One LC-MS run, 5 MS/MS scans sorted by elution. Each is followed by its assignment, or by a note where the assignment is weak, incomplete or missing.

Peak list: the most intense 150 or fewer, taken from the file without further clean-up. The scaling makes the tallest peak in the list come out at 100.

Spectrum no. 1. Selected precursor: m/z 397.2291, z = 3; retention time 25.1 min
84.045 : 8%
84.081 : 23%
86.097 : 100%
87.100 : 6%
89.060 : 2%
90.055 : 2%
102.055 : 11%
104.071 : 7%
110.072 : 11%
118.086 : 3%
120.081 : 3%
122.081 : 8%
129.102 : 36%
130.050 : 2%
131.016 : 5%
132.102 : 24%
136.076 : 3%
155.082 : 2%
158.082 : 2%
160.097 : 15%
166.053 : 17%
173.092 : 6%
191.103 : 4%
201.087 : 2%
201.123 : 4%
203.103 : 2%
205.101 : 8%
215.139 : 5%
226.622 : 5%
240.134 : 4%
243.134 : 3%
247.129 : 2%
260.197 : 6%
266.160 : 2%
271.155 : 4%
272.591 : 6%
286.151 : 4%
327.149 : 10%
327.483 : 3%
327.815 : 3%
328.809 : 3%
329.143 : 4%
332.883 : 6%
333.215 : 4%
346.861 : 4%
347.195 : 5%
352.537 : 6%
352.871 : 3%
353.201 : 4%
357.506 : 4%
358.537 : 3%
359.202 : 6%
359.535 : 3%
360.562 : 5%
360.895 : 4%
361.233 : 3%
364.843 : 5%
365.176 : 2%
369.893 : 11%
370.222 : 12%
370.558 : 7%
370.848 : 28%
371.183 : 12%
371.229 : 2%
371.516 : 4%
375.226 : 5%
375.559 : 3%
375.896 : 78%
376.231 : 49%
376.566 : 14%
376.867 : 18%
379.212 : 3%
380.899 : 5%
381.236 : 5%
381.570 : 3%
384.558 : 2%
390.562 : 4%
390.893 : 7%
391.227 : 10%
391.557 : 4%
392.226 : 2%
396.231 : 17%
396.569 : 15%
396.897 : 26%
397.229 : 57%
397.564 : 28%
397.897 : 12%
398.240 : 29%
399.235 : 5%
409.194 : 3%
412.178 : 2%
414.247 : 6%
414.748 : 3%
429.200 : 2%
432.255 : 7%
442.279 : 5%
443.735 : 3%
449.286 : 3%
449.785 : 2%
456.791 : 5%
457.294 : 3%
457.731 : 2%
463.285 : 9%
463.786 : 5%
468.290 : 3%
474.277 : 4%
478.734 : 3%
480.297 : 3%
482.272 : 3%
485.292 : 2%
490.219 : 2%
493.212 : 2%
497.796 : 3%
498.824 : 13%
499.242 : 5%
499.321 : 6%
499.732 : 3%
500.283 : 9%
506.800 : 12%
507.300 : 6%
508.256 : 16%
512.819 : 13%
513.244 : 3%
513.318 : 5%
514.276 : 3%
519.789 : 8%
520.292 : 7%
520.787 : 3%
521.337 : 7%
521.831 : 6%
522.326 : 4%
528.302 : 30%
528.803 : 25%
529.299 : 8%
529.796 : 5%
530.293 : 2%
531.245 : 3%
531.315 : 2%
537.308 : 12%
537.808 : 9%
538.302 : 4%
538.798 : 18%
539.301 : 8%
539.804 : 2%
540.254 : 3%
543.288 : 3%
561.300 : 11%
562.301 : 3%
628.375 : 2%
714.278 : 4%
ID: LERKLREVM(ox) (98%)
Cleavages seen: 5 of 8 | Source protein: F-box only protein 28 (FBXO28, Q9NVF7)
Peak assignments:
y1: 166.05
y7²⁺: 474.28
y8²⁺: 538.80
y8³⁺: 359.54
b2: 243.13
b3: 399.24
b7²⁺: 463.29
b8²⁺: 512.82
y2-CH4SO: 201.12
y7-CH4SO²⁺: 442.28
y8-CH4SO²⁺: 506.80
a2: 215.14
parent-CH4SO³⁺: 375.90
parent-H2O³⁺: 391.23
parent-NH3³⁺: 391.56
parent³⁺: 397.23
internal ERK: 414.25
imm. E-H2O: 84.05
imm. K-NH3: 84.08
imm. L/I: 86.10
imm. E: 102.06
imm. L/I isotope: 87.10
parent-CH4SO³⁺ isotope: 376.23
parent-CH4SO³⁺ 2nd isotope: 376.57
parent³⁺ isotope: 397.56
parent³⁺ 2nd isotope: 397.90
b7²⁺ isotope: 463.79
y8-CH4SO²⁺ isotope: 507.30
b8²⁺ isotope: 513.32
y8²⁺ isotope: 539.30
y8²⁺ 2nd isotope: 539.80

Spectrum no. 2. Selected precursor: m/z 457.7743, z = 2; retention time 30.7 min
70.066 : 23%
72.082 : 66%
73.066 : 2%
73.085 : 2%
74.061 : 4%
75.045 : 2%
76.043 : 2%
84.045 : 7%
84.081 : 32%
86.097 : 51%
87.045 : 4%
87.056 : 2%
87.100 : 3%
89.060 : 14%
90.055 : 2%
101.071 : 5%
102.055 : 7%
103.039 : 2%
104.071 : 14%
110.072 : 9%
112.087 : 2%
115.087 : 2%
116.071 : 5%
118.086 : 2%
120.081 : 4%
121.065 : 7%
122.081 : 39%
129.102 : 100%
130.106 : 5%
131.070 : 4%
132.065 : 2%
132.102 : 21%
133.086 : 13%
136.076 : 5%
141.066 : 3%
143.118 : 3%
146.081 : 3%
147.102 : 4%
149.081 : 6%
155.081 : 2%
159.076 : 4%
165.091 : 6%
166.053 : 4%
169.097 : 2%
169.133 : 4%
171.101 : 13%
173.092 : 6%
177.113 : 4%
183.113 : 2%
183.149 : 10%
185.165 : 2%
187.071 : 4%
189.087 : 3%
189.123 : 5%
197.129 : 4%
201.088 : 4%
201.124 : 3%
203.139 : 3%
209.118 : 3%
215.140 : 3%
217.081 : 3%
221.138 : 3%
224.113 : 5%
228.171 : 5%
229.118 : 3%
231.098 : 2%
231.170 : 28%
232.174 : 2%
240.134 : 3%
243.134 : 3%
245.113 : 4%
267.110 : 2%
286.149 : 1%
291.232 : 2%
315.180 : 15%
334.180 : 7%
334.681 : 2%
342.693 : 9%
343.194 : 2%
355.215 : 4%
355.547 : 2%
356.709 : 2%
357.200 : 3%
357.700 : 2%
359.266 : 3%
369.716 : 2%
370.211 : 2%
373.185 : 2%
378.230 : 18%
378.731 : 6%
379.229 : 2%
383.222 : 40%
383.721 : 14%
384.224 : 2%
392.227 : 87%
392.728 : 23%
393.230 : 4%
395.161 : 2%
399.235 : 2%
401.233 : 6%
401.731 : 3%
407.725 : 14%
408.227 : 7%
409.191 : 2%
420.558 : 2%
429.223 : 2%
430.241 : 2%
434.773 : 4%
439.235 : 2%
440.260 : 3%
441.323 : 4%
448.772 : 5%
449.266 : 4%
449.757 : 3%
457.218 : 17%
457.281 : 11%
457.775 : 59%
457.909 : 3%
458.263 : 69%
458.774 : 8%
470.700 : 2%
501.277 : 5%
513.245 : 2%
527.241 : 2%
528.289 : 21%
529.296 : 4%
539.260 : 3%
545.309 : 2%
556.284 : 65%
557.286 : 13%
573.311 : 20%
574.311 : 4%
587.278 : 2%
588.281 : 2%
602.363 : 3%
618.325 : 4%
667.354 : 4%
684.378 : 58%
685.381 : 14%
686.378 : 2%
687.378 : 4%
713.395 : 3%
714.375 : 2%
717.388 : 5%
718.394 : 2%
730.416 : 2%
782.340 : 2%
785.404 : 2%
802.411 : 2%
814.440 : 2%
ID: REGNVKVL (65%)
Peak assignments:
y1: 132.10
y2: 231.17
y3: 359.27
b2: 286.15
b5: 556.28
b6: 684.38
b6²⁺: 342.69
b7²⁺: 392.23
b5-NH3: 539.26
b6-NH3: 667.35
b6-NH3²⁺: 334.18
b7-H2O²⁺: 383.22
a3: 315.18
a5: 528.29
parent-H2O²⁺: 448.77
parent-NH3²⁺: 449.27
parent²⁺: 457.78
internal EG-CO: 159.08
internal EG: 187.07
internal VK: 228.17
internal GNVK: 399.24
imm. V: 72.08
imm. E-H2O: 84.05
imm. K-NH3: 84.08
imm. L/I: 86.10
imm. N: 87.06
imm. E: 102.06
imm. R-NH3: 112.09
imm. V isotope: 73.09
imm. L/I isotope: 87.10
y2 isotope: 232.17
b6-NH3²⁺ isotope: 334.68
b6²⁺ isotope: 343.19
b7-H2O²⁺ isotope: 383.72
b7-H2O²⁺ 2nd isotope: 384.22
b7²⁺ isotope: 392.73
b7²⁺ 2nd isotope: 393.23
a5 isotope: 529.30
b5 isotope: 557.29
b6 isotope: 685.38
b6 2nd isotope: 686.38

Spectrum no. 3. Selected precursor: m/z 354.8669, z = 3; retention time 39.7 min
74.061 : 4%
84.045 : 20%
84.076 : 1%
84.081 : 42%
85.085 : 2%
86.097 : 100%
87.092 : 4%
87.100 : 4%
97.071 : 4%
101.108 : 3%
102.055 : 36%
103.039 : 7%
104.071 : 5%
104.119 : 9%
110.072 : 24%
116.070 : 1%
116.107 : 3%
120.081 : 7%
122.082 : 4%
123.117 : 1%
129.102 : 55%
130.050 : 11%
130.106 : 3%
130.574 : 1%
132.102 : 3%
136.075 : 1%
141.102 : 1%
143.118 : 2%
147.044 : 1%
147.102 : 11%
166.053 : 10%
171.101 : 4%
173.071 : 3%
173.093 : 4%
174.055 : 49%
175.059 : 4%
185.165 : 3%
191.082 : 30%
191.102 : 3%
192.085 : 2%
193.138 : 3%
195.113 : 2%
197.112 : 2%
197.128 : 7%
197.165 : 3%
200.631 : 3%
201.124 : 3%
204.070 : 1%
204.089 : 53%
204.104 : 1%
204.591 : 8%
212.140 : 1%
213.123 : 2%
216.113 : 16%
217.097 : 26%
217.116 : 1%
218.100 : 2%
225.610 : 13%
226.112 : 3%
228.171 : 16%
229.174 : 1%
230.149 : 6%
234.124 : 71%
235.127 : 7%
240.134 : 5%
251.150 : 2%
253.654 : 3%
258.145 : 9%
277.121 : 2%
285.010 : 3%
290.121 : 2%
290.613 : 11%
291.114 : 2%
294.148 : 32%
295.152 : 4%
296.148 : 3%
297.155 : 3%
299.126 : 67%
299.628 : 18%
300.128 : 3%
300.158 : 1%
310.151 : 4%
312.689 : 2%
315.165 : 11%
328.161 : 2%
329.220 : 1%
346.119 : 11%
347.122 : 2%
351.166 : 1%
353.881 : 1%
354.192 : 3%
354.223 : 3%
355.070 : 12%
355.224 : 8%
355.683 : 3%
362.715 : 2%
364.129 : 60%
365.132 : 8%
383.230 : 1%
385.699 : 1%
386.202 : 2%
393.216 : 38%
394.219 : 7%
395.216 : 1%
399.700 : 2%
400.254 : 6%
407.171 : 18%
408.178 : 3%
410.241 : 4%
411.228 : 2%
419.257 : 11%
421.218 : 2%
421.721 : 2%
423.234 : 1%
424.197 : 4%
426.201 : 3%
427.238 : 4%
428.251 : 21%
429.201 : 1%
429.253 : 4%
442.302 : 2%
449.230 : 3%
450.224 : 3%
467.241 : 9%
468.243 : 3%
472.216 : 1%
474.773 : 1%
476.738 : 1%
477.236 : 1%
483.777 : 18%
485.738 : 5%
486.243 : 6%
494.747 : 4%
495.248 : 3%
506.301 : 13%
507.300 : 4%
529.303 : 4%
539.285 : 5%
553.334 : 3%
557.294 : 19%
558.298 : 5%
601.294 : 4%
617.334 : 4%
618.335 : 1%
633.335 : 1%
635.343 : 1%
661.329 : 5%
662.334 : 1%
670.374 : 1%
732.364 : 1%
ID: KEGLEIVKM(ox) (99%)
Cleavages seen: 7 of 8 | Source protein: X-ray repair cross-complementing protein 5 (XRCC5, P13010)
Peak assignments:
y1: 166.05
y2: 294.15
y3: 393.22
y3²⁺: 197.11
y4: 506.30
y4²⁺: 253.65
y5: 635.34
b2: 258.15
b3: 315.17
b4: 428.25
b5: 557.29
b6: 670.37
y2-NH3: 277.12
y3-CH4SO: 329.22
y4-CH4SO: 442.30
y5-H2O: 617.33
b2-H2O: 240.13
b3-H2O: 297.16
b4-H2O: 410.24
b4-NH3: 411.23
b5-H2O: 539.29
a1: 101.11
a2: 230.15
a4: 400.25
internal EGL: 300.16
imm. E-H2O: 84.05
imm. K-NH3: 84.08
imm. L/I: 86.10
imm. E: 102.06
imm. K-NH3 isotope: 85.09
imm. L/I isotope: 87.10
y2 isotope: 295.15
y3 isotope: 394.22
b4 isotope: 429.25
y4 isotope: 507.30
b5 isotope: 558.30
y5-H2O isotope: 618.34

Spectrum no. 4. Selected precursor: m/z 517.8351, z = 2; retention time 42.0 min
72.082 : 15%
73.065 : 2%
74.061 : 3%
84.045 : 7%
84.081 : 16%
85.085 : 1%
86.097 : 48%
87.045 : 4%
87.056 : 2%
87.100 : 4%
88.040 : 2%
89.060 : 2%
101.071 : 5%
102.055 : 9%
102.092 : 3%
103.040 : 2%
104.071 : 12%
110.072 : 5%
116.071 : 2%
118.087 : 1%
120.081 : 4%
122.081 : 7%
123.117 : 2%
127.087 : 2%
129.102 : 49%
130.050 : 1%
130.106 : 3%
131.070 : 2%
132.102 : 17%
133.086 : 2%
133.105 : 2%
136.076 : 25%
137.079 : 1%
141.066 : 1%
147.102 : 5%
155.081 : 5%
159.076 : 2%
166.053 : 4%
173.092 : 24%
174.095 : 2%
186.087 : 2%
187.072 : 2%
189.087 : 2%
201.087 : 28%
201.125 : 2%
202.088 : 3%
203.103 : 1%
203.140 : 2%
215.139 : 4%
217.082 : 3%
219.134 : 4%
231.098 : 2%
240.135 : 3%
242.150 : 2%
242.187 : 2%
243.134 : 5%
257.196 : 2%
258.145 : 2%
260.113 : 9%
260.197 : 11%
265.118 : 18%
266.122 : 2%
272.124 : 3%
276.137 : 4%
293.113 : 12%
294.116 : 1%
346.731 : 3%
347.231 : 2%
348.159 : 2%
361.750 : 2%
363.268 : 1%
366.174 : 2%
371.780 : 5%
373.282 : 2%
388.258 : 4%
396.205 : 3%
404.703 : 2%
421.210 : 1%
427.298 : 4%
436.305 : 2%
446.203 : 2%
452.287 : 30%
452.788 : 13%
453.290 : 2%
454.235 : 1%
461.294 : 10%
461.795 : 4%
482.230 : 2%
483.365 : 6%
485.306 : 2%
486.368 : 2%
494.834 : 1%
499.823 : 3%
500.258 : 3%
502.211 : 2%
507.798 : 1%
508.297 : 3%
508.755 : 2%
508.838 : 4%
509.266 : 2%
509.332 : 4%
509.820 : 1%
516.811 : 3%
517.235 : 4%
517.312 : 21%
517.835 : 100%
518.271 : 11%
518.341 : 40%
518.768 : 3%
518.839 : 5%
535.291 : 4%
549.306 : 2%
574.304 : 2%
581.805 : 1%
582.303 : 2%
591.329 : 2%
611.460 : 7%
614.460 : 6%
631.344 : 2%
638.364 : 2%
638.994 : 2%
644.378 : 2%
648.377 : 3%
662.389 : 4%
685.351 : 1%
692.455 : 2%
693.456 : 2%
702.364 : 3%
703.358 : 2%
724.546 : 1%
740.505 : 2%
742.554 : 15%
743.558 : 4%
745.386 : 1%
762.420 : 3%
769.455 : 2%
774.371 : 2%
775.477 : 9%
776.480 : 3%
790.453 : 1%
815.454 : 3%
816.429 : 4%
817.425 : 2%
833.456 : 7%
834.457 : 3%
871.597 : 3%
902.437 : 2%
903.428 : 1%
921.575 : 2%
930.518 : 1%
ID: YEKKLLKL (99%)
Cleavages seen: 7 of 7 | Source protein: Lamina-associated polypeptide 2, isoform alpha (TMPO, P42166)
Peak assignments:
y1: 132.10
y2: 260.20
y3: 373.28
y4: 486.37
y5: 614.46
y6: 742.55
y6²⁺: 371.78
y7: 871.60
y7²⁺: 436.31
b2: 293.11
b3: 421.21
b4: 549.31
b5: 662.39
b6: 775.48
b7²⁺: 452.29
y2-H2O: 242.19
y6-NH3²⁺: 363.27
y7-H2O²⁺: 427.30
b5-H2O: 644.38
a2: 265.12
parent²⁺: 517.84
internal KKLL: 483.37
imm. E-H2O: 84.05
imm. K-NH3: 84.08
imm. L/I: 86.10
imm. E: 102.06
imm. Y: 136.08
imm. K-NH3 isotope: 85.09
imm. L/I isotope: 87.10
y1 isotope: 133.11
imm. Y isotope: 137.08
a2 isotope: 266.12
b2 isotope: 294.12
b7²⁺ isotope: 452.79
b7²⁺ 2nd isotope: 453.29
parent²⁺ isotope: 518.34
parent²⁺ 2nd isotope: 518.84
y6 isotope: 743.56
b6 isotope: 776.48

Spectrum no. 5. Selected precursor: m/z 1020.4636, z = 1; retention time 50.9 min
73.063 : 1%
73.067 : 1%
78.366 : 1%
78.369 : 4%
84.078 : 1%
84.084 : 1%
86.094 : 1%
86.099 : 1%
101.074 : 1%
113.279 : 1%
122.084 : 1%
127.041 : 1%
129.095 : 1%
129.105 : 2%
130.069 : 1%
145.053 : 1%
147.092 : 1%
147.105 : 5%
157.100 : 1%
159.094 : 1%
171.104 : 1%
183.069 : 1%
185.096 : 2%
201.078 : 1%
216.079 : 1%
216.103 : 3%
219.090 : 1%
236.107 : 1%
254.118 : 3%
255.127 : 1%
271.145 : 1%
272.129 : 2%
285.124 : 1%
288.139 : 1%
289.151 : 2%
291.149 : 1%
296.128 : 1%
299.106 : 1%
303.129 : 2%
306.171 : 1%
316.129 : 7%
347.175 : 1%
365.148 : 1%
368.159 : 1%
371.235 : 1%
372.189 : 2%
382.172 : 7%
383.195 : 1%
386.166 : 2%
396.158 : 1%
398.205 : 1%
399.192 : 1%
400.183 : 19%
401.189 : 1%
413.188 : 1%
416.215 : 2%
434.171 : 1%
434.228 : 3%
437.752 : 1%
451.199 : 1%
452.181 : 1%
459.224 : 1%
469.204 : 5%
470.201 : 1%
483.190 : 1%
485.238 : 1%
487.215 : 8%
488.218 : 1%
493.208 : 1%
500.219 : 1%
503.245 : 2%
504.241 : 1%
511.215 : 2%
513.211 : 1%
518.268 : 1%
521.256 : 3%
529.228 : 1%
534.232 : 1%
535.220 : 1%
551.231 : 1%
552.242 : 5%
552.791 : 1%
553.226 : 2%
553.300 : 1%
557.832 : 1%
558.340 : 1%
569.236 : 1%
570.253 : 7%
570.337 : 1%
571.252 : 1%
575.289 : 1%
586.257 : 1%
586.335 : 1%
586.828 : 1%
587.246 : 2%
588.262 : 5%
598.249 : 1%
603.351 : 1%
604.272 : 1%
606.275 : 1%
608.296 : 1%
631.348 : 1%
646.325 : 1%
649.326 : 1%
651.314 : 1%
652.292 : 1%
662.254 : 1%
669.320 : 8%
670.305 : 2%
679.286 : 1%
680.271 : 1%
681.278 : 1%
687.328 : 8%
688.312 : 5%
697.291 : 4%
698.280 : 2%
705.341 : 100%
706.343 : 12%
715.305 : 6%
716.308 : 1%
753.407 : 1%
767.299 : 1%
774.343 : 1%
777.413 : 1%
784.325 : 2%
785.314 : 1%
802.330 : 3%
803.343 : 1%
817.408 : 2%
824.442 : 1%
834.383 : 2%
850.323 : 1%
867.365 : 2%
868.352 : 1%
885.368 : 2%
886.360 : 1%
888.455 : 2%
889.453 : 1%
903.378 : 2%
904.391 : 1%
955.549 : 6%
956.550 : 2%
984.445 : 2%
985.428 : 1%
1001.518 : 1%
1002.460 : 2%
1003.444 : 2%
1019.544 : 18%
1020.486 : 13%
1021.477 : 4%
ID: WEPSSQSTV (99%)
Cleavages seen: 8 of 8 | Source protein: HLA class I histocompatibility antigen, B alpha chain (HLA-B, P01889)
Peak assignments:
y3: 306.17
y4: 434.23
y5: 521.26
y6: 608.30
y7: 705.34
y8: 834.38
b2: 316.13
b3: 413.19
b4: 500.22
b5: 587.25
b6: 715.31
b7: 802.33
b8: 903.38
y4-H2O: 416.22
y5-H2O: 503.25
y7-H2O: 687.33
y7-NH3: 688.31
b5-H2O: 569.24
b6-H2O: 697.29
b6-NH3: 698.28
b7-H2O: 784.33
b7-NH3: 785.31
b8-H2O: 885.37
b8-NH3: 886.36
a2: 288.14
a7: 774.34
parent-H2O: 1002.46
parent-NH3: 1003.44
internal SSQ: 303.13
internal PSSQ: 400.18
internal PSSQS: 487.22
internal PSSQST: 588.26
imm. W: 159.09
internal PSSQ isotope: 401.19
internal PSSQS isotope: 488.22
y7 isotope: 706.34
b6 isotope: 716.31

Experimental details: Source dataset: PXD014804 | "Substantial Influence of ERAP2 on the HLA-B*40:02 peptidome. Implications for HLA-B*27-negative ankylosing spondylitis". The specimen is from Homo sapiens. The sample: strain: HMy2.C1R transfected with HLA-B*40:02; material: B lymphoblastoid cells; extract: HLA class I-bound peptides (W6/32 immunoaffinity, acid elution). Measurement was carried out with no protease digestion. Mass spectrometer Q Exactive, fragmentation HCD.